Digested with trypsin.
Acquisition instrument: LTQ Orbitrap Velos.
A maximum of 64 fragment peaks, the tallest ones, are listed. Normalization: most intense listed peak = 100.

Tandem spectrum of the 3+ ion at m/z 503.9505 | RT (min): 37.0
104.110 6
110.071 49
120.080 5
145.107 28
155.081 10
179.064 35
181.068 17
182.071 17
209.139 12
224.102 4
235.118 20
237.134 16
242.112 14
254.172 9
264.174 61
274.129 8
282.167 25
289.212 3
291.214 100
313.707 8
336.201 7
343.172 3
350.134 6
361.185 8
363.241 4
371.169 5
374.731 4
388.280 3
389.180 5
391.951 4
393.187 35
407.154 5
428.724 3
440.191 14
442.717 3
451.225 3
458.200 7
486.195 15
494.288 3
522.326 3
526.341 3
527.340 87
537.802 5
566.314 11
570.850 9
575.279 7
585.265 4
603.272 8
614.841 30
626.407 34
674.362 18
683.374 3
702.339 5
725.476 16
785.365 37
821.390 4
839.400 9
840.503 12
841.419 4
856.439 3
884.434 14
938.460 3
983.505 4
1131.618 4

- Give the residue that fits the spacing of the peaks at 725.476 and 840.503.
  The interval measures 115.027 and matches aspartate (D), residue mass 115.027.

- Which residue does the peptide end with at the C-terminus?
  Lysine [K].

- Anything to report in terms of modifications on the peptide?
  Yes, the peptide bears an iTRAQ 4-plex tag on the N-terminus and an iTRAQ 4-plex tag on K11.

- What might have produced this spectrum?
  (itraq4)-HPGSFDVVHVK(itraq4), confident, 99%

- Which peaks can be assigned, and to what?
  110.071 is immonium H, 120.080 is immonium F, 145.107 is whole tag, 155.081 is int. PG, 209.139 is int. VH-CO, 224.102 is int. PGS-H2O, 237.134 is int. VH, 242.112 is int. PGS, 254.172 is a1+, 264.174 is y3++, 282.167 is b1+, 291.214 is y1+, 313.707 is y4++, 336.201 is int. VVH, 350.134 is int. SFD, 363.241 is y5++, 389.180 is int. PGSF, 393.187 is b6++, 407.154 is int. GSFD, 442.717 is b7++, 451.225 is int. DVVH, 494.288 is y7++, 527.340 is y3+, 537.802 is y8++, 566.314 is y9++, 603.272 is int. PGSFDV, 614.841 is y10++, 626.407 is y4+, 725.476 is y5+, 785.365 is b6+, 840.503 is y6+, 856.439 is a7+, 884.434 is b7+, 983.505 is b8+, 1131.618 is y9+

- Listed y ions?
  y1, y3, y4, y5, y6, y7, y8, y9 and y10.

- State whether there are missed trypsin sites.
  No.

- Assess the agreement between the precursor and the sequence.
  Theory gives m/z 503.9521; the error is then -3.1 ppm.

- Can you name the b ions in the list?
  b1, b6, b7 and b8.